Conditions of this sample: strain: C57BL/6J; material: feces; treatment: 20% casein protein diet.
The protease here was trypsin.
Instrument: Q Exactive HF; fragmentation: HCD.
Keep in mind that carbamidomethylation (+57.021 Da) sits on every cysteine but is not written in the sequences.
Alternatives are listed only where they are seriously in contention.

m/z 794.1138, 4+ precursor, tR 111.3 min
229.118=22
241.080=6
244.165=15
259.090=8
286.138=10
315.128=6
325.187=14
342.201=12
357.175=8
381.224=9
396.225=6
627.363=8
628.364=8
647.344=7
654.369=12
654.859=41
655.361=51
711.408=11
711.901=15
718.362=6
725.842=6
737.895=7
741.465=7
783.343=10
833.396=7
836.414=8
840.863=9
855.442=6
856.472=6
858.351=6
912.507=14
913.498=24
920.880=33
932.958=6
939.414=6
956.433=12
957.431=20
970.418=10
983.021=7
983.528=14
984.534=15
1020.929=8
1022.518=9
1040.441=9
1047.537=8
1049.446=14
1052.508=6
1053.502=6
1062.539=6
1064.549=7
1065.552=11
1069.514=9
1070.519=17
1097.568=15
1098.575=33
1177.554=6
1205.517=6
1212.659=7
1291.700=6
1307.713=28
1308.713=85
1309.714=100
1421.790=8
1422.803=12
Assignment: VEILYQGSWGTVCDDSWDTKDANVVCR
Posterior probability: 99%
Chemical formula: C136H205N37O47S2; Monoisotopic mass: 3172.4230 Da; Precursor error: +1.0 ppm; Share of listed intensity explained: 18%; Backbone bonds with an ion: 13 of 26; From protein: Scavenger receptor cysteine-rich domain-containing protein DMBT1 (Dmbt1, Q60997); Measured neutral mass: 3172.426 Da; Order not shown by the fragments: V1-E2, L4-W9, S16-W17, T19-K20, A22-R27
Identified fragments: y6 at 718.362; y7 at 833.396; y9 at 1062.539; y10 at 1177.554; y12++ at 725.842; y13++ at 783.343; y14++ at 840.863; y15++ at 920.880; y16++ at 970.418; y17++ at 1020.929; y18++ at 1049.446; b2 at 229.118; b3 at 342.201; y18-H2O++ at 1040.441; y21-H2O++ at 1205.517
Apparently also in the isolation window: GVEEGQEQVIPINAGDLFVHPK [z=3] - y2 at 244.165; b3 at 286.138; y3 at 381.224; y5 at 627.363; b9 at 956.433; y9 at 983.528; b10 at 1069.514; y10 at 1097.568